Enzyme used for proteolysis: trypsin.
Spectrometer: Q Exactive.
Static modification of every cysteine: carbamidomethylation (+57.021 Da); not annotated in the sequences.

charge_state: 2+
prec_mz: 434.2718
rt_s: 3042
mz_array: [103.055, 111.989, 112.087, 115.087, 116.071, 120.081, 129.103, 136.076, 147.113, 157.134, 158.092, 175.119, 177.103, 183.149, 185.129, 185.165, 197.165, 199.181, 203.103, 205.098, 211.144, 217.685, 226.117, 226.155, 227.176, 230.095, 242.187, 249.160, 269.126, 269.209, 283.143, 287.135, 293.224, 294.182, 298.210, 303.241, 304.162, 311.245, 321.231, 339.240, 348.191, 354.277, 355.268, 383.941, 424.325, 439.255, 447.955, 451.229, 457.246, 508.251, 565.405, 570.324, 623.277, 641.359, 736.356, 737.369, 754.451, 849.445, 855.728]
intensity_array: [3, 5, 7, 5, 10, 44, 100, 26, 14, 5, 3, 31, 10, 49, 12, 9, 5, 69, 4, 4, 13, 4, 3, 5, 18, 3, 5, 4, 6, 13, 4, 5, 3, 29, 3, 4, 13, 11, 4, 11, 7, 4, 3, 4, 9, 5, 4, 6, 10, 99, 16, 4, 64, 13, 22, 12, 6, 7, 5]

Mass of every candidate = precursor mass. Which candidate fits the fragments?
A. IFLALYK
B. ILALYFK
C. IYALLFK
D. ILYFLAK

ILALYFK, candidate B. b and y ions matched to peaks: 2 for A, 8 for B, 4 for C and 4 for D.

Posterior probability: 99%
Peak labels: y1 at 147.113, y2 at 294.182, y3 at 457.246, y4 at 570.324, y5 at 641.359, y6 at 754.451, b2 at 227.176, b3 at 298.210, y1-H2O at 129.103, a2 at 199.181, int(ALY) at 348.191, imm F at 120.081, imm Y at 136.076